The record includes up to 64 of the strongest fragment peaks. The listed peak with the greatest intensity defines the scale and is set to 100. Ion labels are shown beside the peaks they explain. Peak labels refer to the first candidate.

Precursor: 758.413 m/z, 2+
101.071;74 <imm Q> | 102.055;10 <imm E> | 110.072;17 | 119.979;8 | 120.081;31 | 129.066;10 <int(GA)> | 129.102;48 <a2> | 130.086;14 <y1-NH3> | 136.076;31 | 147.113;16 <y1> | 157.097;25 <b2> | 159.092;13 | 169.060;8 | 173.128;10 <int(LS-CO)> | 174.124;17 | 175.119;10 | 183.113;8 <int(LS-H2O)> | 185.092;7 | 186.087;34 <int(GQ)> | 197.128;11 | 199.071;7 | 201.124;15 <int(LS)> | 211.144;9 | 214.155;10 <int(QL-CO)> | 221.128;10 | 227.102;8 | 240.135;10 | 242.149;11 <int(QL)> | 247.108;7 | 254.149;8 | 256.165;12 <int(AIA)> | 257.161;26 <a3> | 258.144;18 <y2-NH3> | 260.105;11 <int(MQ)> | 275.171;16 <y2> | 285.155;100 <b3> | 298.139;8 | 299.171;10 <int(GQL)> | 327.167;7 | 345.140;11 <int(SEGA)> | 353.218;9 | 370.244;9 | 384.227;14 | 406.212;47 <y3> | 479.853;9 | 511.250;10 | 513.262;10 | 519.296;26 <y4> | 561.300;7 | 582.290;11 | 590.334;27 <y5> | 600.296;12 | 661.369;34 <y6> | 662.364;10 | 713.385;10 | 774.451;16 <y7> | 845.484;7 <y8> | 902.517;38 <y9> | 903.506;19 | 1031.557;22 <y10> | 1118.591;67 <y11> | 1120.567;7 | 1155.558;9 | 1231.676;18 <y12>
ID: VGQLSEGAIAAIMQK [99%]
Elemental formula: C65H114N18O21S
Calculated mass: 1514.8127 Da
Matched intensity: 68%
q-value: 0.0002
Source protein: Replication protein A 70 kDa DNA-binding subunit (RPA1, P27694)
Residues: 2-16
Protein's organism: Homo sapiens
Observed mass: 1514.811 Da
Stretches of unproven order: V1-G2

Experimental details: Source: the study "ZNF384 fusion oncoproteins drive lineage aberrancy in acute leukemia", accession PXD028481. Origin (species): Homo sapiens. Protein cleavage by trypsin. Recorded with HCD fragmentation (instrument: Q Exactive).